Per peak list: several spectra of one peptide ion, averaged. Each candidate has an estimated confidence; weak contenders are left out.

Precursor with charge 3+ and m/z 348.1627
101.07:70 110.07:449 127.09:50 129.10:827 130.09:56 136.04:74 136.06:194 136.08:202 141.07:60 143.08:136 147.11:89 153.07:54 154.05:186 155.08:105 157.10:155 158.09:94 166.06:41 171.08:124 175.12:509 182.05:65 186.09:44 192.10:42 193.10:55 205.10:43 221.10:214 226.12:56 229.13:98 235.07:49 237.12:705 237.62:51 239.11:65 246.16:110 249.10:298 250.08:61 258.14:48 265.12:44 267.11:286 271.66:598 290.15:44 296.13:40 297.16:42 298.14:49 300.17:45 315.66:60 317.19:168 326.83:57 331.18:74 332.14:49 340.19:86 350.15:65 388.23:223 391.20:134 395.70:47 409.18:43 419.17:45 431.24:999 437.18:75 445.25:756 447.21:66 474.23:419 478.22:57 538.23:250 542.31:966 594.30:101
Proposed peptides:
1) SM(ox)EHPGAAAR (firm)
Mods: oxidation on M2 | Monoisotopic mass: 1041.4662 Da | Explained intensity: 41% | Bond coverage: 9 of 9 | Stretches of unproven order: none
Marked peaks:
110.07 → imm H
158.09 → y_1-NH3
171.08 → b_2-CH4SO
175.12 → y_1
226.12 → int. PGA
229.13 → y_2-NH3
235.07 → b_2
246.16 → y_2
271.66 → y_6²⁺
297.16 → int. PGAA
300.17 → y_3-NH3
317.19 → y_3
326.83 → precursor-CH4SO³⁺
340.19 → y_7²⁺
388.23 → y_4
395.70 → y_8-H2O²⁺
437.18 → b_4-CH4SO
445.25 → y_5
478.22 → y_9²⁺
542.31 → y_6

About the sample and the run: This one is from Escherichia coli. Dissociation method: HCD.